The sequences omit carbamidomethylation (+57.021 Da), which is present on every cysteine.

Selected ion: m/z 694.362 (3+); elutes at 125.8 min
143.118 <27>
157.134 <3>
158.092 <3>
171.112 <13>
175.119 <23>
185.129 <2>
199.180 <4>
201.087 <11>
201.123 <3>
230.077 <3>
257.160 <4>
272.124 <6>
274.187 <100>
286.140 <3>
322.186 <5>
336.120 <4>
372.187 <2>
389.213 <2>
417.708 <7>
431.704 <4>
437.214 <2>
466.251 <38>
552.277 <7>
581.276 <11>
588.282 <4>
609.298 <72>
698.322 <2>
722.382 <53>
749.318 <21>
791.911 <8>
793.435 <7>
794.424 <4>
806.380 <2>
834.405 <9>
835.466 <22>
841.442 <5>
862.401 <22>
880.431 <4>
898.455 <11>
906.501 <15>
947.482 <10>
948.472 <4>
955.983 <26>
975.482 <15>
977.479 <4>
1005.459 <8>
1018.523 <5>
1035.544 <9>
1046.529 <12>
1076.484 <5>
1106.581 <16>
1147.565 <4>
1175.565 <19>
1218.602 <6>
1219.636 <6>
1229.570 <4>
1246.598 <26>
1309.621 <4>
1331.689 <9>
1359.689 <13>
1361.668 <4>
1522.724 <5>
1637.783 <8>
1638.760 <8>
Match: none found
Measured neutral mass: 2080.064 Da

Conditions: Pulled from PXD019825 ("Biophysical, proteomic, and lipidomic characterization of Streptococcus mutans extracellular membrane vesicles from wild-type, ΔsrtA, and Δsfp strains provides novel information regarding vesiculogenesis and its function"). The origin of the sample is Streptococcus mutans serotype C. Experimental condition: material: cytoplasmic membrane; medium: Terleckyj defined medium; genotype: sfp deletion. The sample was digested using trypsin. MS used: Q Exactive HF.